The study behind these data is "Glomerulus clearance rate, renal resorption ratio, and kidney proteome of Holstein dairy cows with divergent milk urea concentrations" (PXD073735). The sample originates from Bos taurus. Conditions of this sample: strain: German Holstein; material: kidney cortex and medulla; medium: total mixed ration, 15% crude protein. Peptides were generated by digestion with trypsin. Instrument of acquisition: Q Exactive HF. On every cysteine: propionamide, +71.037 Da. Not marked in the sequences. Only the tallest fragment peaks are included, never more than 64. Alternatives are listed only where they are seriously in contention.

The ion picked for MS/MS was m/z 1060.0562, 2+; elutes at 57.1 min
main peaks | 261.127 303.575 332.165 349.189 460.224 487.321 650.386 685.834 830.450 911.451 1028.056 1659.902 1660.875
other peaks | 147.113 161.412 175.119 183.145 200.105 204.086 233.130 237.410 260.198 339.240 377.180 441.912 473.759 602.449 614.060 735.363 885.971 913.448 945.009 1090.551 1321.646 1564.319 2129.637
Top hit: M(ox)LAQPLKDNDVEVYNIIK [99%]
Calculated mass: 2118.1031 Da
Precursor error: -2.5 ppm
Backbone bonds with an ion: 9 of 17
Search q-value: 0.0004
Species: Bos taurus
Measured neutral mass: 2118.098 Da
Order taken from the database: M1-L2, P5-K7, D8-E12, N15-I16
Peak assignments: 147.113 -> y1 | 200.105 -> int. AQ | 233.130 -> a2 | 260.198 -> y2 | 261.127 -> b2 | 332.165 -> b3 | 339.240 -> int. PLK | 377.180 -> int. VYN | 460.224 -> b4 | 487.321 -> y4 | 650.386 -> y5 | 685.834 -> b12++ | 735.363 -> b13++ | 830.450 -> y14++ | 885.971 -> y15-NH3++ | 1028.056 -> precursor-CH4SO++ | 1321.646 -> y11 | 1659.902 -> y14